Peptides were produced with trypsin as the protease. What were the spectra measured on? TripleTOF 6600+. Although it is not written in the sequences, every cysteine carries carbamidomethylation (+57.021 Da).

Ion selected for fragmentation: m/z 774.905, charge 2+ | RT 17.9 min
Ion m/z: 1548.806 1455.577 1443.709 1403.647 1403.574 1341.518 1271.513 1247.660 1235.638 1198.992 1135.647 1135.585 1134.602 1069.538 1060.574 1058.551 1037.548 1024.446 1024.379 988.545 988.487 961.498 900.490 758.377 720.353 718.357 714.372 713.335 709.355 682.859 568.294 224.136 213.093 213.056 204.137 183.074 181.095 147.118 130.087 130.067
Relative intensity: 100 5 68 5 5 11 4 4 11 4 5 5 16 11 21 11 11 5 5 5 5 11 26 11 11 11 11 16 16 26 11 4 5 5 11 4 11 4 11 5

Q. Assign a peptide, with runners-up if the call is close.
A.
1) ALETPHASVYLYGK 0.99

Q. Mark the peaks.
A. {"130.087": "y1-NH3", "204.137": "y2", "900.490": "y8", "1037.548": "y9", "1069.538": "b10", "1134.602": "y10"}

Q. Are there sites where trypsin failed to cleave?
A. Count: 0.

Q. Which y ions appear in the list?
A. y2, y8, y9 and y10.

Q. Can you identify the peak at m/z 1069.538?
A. The ion b10 accounts for m/z 1069.538: the first 10 residues (ALETPHASVY), charge 1+.